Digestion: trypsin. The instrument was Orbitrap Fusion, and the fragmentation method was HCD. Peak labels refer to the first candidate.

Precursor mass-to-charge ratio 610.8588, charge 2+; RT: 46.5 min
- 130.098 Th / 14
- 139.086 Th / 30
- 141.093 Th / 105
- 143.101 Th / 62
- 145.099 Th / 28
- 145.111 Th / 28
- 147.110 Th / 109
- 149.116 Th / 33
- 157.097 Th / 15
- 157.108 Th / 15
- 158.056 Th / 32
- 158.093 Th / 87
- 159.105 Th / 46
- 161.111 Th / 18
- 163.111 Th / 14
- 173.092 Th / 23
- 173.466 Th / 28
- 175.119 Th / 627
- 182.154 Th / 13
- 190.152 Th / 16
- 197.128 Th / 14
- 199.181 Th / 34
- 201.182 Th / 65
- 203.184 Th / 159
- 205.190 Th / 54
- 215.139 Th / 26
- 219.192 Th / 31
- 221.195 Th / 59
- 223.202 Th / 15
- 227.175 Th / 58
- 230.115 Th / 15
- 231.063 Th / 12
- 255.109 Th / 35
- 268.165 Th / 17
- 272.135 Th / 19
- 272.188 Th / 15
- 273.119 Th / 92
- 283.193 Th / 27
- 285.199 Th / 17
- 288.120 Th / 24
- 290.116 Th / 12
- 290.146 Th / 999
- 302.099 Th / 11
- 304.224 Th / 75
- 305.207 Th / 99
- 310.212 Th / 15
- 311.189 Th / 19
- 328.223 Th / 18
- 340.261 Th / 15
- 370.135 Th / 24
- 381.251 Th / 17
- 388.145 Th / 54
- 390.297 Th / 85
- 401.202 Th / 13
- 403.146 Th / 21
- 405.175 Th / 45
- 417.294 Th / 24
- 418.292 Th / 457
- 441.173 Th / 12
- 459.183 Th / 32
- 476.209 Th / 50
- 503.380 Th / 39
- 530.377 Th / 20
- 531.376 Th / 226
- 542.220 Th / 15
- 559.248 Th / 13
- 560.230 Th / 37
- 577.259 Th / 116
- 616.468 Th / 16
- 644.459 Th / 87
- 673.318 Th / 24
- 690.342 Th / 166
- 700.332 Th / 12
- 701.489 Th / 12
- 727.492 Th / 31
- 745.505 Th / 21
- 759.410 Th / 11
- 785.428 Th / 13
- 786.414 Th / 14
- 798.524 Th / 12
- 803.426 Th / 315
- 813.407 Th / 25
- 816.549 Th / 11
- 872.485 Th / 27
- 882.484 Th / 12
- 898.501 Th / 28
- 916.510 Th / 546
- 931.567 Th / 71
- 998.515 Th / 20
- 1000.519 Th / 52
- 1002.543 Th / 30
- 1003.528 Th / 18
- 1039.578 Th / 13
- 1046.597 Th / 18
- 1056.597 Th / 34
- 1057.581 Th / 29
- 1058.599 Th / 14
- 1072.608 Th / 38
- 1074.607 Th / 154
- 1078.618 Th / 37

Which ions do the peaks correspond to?
175.119 is y1 | 290.146 is y2 | 405.175 is y3 | 476.209 is y4 | 577.259 is y5 | 690.342 is y6 | 803.426 is y7 | 418.292 is b1 | 531.376 is b2 | 644.459 is b3 | 745.505 is b4 | 816.549 is b5 | 931.567 is b6 | 1046.597 is b7 | 157.108 is y1-H2O | 158.093 is y1-NH3 | 272.135 is y2-H2O | 273.119 is y2-NH3 | 388.145 is y3-NH3 | 459.183 is y4-NH3 | 559.248 is y5-H2O | 560.230 is y5-NH3 | 673.318 is y6-NH3 | 785.428 is y7-H2O | 786.414 is y7-NH3 | 727.492 is b4-H2O | 798.524 is b5-H2O | 390.297 is a1 | 503.380 is a2 | 616.468 is a3 | 145.099 is internal TA-CO | 173.092 is internal TA | 197.128 is internal LT-H2O | 199.181 is internal LL-CO | 215.139 is internal LT | 227.175 is internal LL | 231.063 is internal DD | 288.120 is internal TAD | 302.099 is internal ADD | 310.212 is internal LLT-H2O | 328.223 is internal LLT | 401.202 is internal LTAD | 403.146 is internal TADD

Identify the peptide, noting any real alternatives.
(+304.21)-LLLTADDR
Confidence: 0.99
Runners-up: none in contention

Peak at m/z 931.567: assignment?
At m/z 931.567: b6, corresponding to the first 6 residues (LLLTAD), charge 1+.

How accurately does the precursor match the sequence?
The theoretical m/z is 610.8612, which gives an error of -4.0 ppm.